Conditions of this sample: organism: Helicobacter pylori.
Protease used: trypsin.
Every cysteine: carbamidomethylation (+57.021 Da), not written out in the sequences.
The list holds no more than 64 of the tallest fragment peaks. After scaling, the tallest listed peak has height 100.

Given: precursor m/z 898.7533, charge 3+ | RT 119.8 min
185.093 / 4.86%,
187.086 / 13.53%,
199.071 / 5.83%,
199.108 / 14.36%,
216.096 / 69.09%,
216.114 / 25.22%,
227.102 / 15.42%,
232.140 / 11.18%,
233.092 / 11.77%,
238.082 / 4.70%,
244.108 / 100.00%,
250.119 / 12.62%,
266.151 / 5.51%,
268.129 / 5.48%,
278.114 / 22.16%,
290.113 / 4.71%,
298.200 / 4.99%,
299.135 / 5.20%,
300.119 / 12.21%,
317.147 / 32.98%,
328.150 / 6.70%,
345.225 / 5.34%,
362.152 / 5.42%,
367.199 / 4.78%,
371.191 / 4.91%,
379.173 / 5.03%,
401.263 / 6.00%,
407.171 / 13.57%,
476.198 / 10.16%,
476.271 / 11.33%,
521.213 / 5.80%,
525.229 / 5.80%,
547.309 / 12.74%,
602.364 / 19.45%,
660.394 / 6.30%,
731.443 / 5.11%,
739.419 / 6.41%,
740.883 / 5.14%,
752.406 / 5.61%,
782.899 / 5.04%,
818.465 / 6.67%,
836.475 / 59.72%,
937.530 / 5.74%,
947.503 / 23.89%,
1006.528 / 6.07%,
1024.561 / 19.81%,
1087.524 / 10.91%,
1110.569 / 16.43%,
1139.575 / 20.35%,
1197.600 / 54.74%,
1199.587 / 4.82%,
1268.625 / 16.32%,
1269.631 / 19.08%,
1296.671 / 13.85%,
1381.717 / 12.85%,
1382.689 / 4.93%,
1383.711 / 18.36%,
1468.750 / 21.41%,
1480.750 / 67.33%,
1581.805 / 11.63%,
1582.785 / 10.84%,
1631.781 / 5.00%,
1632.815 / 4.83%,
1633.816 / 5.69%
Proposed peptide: GWYNPETNTYSLEDSTPHGSLLGR (prob. 0.99)
Modifications: none
Molecular formula: C118H172N32O41
Precursor mass error: +0.9 ppm
Intensity explained: 45%
Cleavages seen: 15 of 23
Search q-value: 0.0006
Order not shown by the fragments: G1-W2, P5-T9, G19-L21, G23-R24
Peak labels:
216.114	a(2)
232.140	y(2)
244.108	b(2)
299.135	TNT-H2O internal
317.147	TNT internal
328.150	PET internal
345.225	y(3)
379.173	a(3)
407.171	b(3)
521.213	b(4)
602.364	y(6)
739.419	y(7)
818.465	y(8)-H2O
836.475	y(8)
937.530	y(9)
1006.528	y(10)-H2O
1024.561	y(10)
1087.524	y(20)++
1139.575	y(11)
1268.625	y(12)
1269.631	y(12) isotope
1381.717	y(13)
1468.750	y(14)
1631.781	y(15)